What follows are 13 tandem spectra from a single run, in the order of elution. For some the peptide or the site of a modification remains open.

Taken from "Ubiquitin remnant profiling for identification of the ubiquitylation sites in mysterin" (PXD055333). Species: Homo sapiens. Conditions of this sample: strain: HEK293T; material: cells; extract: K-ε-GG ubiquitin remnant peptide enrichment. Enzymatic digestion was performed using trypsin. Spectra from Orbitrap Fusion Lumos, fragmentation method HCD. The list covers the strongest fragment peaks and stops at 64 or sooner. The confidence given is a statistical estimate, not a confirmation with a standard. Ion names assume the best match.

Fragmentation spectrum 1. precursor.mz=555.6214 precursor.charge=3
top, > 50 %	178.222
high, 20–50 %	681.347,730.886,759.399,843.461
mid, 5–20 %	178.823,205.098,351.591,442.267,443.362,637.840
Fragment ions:
843.461: y6
637.840: y10^2
681.347: y11^2
730.886: y12^2
759.399: y13^2
205.098: b2
Assignment: FGVSSESKPEEVK(+114.04)K
P(correct): 80%
Other possibilities: FGVSSESKPEEVKK(+114.04) - 10%
Species: Homo sapiens
Measured neutral mass: 1663.842 Da

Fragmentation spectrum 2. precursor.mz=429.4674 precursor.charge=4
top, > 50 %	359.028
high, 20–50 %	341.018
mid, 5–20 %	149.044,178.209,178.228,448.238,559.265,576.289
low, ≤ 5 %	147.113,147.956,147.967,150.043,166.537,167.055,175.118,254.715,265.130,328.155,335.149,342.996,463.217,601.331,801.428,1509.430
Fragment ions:
175.118: y1
335.149: y2
576.289: y4
463.217: b7^2
559.265: y4-17
Assignment: TGK(+114.04)C(+57.02)HVQTIQLC(+57.02)R
P(correct): 90%
Species: Homo sapiens
Measured neutral mass: 1713.840 Da
Stretches of unproven order: T1-Q7, T8-I9, Q10-L11

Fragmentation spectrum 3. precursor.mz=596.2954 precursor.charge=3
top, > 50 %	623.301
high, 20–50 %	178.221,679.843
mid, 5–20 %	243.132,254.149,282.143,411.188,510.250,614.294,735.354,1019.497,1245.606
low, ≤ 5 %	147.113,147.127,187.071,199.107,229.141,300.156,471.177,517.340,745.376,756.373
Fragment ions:
147.113: y1
517.340: y3
1019.497: y7
510.250: y7^2
1245.606: y9
623.301: y9^2
679.843: y10^2
187.071: b2
300.156: b3
614.294: y9-18^2
735.354: y11-18^2
282.143: b3-18
411.188: b4-18
243.132: internal LE
Assignment: EGLELPEDEEEK(+114.04)KK
P(correct): 50%
Other possibilities: EGLELPEDEEEKK(+114.04)K - 45%
Measured neutral mass: 1785.864 Da

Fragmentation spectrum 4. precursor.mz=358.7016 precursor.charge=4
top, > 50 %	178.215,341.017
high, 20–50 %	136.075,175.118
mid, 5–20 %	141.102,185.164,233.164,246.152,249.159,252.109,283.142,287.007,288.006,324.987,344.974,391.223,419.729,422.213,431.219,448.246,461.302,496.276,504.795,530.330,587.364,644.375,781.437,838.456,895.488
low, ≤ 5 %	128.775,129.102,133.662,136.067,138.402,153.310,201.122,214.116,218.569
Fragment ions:
175.118: y1
644.375: y4
781.437: y5
391.223: y5^2
895.488: y6
448.246: y6^2
504.795: y7^2
496.276: y7-17^2
233.164: a2
136.075: Y immonium
Assignment: IFYINHNIK(+114.04)R
P(correct): 99%
Species: Homo sapiens
Measured neutral mass: 1430.777 Da
Stretches of unproven order: I1-Y3, N7-K9

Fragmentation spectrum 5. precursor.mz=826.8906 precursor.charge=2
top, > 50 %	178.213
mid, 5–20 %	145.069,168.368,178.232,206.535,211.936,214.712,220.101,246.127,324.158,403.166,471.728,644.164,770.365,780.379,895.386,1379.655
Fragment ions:
780.379: y7
895.386: y8
1379.655: y11
403.166: b3
246.127: a2
Assignment: LC(+57.02)ELK(+114.04)DC(+57.02)SSLTGR
P(correct): 90%
Species: Homo sapiens
Measured neutral mass: 1651.767 Da
Stretches of unproven order: L1-C2, L4-K5, C7-R13

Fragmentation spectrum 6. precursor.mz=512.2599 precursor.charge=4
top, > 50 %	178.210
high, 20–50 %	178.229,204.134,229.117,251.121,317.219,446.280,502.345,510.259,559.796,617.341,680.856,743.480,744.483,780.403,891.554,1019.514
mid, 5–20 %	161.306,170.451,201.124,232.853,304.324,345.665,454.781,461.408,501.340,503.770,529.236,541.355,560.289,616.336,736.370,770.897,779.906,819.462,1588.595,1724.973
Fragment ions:
1019.514: y7
510.259: y7^2
559.796: y8^2
616.336: y9^2
680.856: y10^2
779.906: y12^2
229.117: b2
770.897: y12-18^2
201.124: a2
780.403: y12^2+i
Assignment: VEMQPTELVSK(+114.04)EREEK
P(correct): 75%
Other possibilities: VEMQPTELVSKEREEK(+114.04) - 15%
Species: Homo sapiens
Measured neutral mass: 2045.010 Da

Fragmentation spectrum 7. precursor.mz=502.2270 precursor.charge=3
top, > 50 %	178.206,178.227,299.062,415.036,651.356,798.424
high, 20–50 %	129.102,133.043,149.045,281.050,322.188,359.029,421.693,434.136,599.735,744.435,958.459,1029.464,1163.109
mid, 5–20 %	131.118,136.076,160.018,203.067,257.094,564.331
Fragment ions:
322.188: y2
564.331: y3
651.356: y4
798.424: y5
958.459: y6
434.136: internal C(+57.02)SDA
133.043: C(cam) immonium
Assignment: LC(+57.02)SDAC(+57.02)FSK(+114.04)FR
P(correct): 99%
Species: Homo sapiens
Measured neutral mass: 1503.659 Da
Stretches of unproven order: L1-A5, F10-R11

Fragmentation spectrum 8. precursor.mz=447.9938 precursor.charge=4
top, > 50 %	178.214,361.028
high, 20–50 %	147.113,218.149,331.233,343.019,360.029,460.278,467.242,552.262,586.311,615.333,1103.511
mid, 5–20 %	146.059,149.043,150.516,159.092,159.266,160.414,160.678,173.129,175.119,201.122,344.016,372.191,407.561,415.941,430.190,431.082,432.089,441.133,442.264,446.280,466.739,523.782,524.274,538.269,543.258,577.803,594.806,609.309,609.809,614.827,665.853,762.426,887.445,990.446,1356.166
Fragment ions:
147.113: y1
218.149: y2
331.233: y3
460.278: y4
201.122: b2
1103.511: b8
552.262: b8^2
442.264: y4-18
543.258: b8-18^2
173.129: a2
Assignment: LSEK(+114.04)DRMELLEIAK
P(correct): 90%
Species: Homo sapiens
Measured neutral mass: 1787.946 Da
Stretches of unproven order: L1-S2, E3-E8

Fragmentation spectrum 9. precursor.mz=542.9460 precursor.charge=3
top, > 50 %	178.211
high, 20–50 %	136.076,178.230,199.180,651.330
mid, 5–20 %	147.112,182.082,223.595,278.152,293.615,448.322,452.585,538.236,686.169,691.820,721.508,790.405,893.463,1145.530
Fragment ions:
147.112: y1
278.152: y2
538.236: y4
893.463: y6
691.820: y10-18^2
199.180: a2
136.076: Y immonium
Assignment: LLQESYK(+114.04)LMEMK
P(correct): 90%
Species: Homo sapiens
Measured neutral mass: 1625.816 Da
Stretches of unproven order: L1-Y6, K7-L8, M9-E10

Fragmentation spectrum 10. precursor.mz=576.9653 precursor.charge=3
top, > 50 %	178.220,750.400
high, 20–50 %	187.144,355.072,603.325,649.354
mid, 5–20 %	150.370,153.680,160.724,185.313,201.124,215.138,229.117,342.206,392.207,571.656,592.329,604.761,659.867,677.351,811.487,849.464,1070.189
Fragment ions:
392.207: y4
592.329: y6
649.354: y7
750.400: y8
849.464: y9
229.117: b2
201.124: a2
Assignment: LDDFFK(+114.04)VTGSLSSAK
P(correct): 90%
Species: Homo sapiens
Measured neutral mass: 1727.874 Da
Stretches of unproven order: L1-D2, D3-K6, S10-L11, S12-K15

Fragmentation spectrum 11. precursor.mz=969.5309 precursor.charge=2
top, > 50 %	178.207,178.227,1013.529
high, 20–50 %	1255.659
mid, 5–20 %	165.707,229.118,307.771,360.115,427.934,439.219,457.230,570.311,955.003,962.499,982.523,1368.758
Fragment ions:
1013.529: y9
1255.659: y10
1368.758: y11
229.118: b2
457.230: b4
570.311: b5
439.219: b4-18
Assignment: EVIDLLK(+114.04)PDQVEGIQK
P(correct): 90%
Species: Homo sapiens
Measured neutral mass: 1937.047 Da
Stretches of unproven order: E1-V2, I3-D4, P8-K16

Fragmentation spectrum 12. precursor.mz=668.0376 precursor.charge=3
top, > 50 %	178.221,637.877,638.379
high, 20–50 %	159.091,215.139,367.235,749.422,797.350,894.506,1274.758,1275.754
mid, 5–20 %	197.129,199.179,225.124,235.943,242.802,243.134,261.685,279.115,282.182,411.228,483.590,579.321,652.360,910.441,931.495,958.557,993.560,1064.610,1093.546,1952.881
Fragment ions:
411.228: y3
652.360: y5
894.506: y6
993.560: y7
1064.610: y8
1274.758: y10
637.877: y10^2
243.134: b2
225.124: b2-18
215.139: a2
282.182: internal PLA
159.091: W immonium
638.379: y10^2+i
1275.754: y10+i
Assignment: ELGIWEPLAVK(+114.04)LQTYK
P(correct): 90%
Species: Homo sapiens
Measured neutral mass: 2001.091 Da
Stretches of unproven order: E1-L2, G3-E6, P7-L8, L12-Q13, T14-K16

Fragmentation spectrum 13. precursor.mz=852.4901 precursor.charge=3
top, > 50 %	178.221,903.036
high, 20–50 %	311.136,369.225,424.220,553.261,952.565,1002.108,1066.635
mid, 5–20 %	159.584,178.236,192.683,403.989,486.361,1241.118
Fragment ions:
369.225: y3
903.036: y16^2
952.565: y17^2
1002.108: y18^2
1066.635: y19^2
311.136: b3
424.220: b4
553.261: b5
Assignment: (-17.03)-QAQIEVVPSASALIIKALK(+114.04)EPPR
P(correct): 45%
Other possibilities: (-17.03)-QAQIEVVPSASALIIK(+114.04)ALKEPPR - 45%
Species: Homo sapiens
Measured neutral mass: 2554.448 Da